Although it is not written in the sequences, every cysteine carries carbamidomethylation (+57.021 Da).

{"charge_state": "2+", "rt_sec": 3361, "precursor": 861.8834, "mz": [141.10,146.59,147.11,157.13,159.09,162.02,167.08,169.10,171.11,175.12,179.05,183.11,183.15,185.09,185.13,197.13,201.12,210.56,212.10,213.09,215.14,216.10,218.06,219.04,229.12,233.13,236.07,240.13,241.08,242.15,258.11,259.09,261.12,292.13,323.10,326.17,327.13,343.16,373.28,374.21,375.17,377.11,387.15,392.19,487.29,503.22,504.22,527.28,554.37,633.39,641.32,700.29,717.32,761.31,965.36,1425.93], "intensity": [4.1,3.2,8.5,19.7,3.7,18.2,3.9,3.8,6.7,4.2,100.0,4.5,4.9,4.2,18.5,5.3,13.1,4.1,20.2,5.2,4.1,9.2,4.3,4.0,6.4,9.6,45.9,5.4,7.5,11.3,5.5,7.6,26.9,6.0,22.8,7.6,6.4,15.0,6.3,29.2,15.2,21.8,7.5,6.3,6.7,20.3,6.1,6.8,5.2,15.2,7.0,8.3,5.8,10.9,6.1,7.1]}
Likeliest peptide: AILNDPNYQEEISGC
ID confidence: more likely than not
Peak assignments: 157.13 = a2 | 179.05 = y1 | 185.13 = b2 | 218.06 = y2-H2O | 236.07 = y2 | 323.10 = y3 | 327.13 = int NDP | 343.16 = int LND | 375.17 = int PNY | 387.15 = int QEE | 503.22 = int PNYQ | 527.28 = b5 | 761.31 = int PNYQEE

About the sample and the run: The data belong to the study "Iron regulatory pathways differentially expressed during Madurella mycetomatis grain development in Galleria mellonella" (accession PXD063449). Organism: Madurella mycetomatis. Sample conditions: strain: MM55; material: mycelia; treatment: iron limitation; time: 7 days; medium: iron-deplete yeast nitrogen base with glucose and glutamine, pH 6.5; extract: SDS lysate, FASP tryptic digest. Protein cleavage by trypsin. The instrument in this experiment was Q Exactive; ions were fragmented by HCD.